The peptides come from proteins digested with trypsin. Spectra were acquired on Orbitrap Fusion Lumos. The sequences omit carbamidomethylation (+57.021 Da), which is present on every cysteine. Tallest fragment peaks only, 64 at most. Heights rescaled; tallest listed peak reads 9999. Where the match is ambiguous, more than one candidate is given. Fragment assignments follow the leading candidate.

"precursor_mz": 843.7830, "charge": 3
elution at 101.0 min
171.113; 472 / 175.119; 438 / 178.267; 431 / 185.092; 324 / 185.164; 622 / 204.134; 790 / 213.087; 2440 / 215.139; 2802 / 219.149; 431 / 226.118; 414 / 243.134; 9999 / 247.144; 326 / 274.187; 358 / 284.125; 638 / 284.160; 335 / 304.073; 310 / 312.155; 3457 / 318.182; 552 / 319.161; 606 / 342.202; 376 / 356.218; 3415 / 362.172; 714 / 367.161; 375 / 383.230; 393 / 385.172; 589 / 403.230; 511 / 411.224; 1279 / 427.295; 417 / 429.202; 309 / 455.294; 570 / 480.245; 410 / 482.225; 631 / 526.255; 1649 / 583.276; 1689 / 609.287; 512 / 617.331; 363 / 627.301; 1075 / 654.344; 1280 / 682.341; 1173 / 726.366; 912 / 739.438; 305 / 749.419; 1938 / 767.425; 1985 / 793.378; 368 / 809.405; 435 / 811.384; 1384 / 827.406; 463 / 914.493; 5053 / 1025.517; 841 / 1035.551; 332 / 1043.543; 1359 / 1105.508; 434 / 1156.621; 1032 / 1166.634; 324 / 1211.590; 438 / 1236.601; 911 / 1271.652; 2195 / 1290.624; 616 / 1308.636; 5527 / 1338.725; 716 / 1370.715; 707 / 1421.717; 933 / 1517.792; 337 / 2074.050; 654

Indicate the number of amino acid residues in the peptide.
Its length is 23 residues.

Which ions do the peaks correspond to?
y2 204.134; y3 319.161; y4 482.225; y5 583.276; y6 682.341; y7 811.384; y9 1025.517; y11 1211.590; y12 1308.636; y13 1421.717; b2 243.134; b3 356.218; y7-H2O 793.378; y12-H2O 1290.624; a2 215.139; int(PD-CO) 185.092; int(PD) 213.087; int(PGE) 284.125; int(VPD) 312.155; int(ELV) 342.202; int(PGET) 385.172; int(VPDV) 411.224; int(PDVVD) 526.255; int(PGETIE) 627.301; int(PDVVDK) 654.344

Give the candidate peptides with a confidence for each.
LELVPDVVDKLPGETIEVTYDGK
Conf.: 99%
Other possibilities: -